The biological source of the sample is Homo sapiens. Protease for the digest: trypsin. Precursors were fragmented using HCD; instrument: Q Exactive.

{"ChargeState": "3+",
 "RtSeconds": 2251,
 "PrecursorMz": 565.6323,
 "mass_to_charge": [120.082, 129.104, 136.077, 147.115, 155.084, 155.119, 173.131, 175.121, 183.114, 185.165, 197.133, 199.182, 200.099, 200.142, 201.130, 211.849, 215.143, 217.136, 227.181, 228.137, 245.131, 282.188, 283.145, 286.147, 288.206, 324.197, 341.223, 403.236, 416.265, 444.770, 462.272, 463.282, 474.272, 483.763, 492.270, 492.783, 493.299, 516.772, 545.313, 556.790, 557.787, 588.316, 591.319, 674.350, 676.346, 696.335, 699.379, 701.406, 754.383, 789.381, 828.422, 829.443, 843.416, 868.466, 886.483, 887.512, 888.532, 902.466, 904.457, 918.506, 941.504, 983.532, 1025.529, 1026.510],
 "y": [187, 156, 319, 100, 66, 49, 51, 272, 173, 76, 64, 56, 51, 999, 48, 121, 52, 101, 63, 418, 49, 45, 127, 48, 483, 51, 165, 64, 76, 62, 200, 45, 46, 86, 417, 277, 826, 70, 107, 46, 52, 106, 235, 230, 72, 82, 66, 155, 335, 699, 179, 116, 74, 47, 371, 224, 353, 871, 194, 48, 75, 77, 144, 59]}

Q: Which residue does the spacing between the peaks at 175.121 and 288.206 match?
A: Measured gap 113.085 versus residue mass 113.084: a match to leucine or isoleucine (L/I).

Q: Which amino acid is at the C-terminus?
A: Arginine, R.

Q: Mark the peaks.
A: 175.121 (y1); 288.206 (y2); 462.272 (y4); 591.319 (y5); 754.383 (y6); 699.379 (b6); 828.422 (b7); 941.504 (b8); 120.082 (b2-H2O^2); 136.077 (Y immonium)

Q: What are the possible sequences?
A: KQAELEEIYESSIR [confident]
Likely interfering peptide: FPGQLNADLR [z=2] - 245.131 (b2); 403.236 (y3); 474.272 (y4); 588.316 (y5); 701.406 (y6); 886.483 (y8)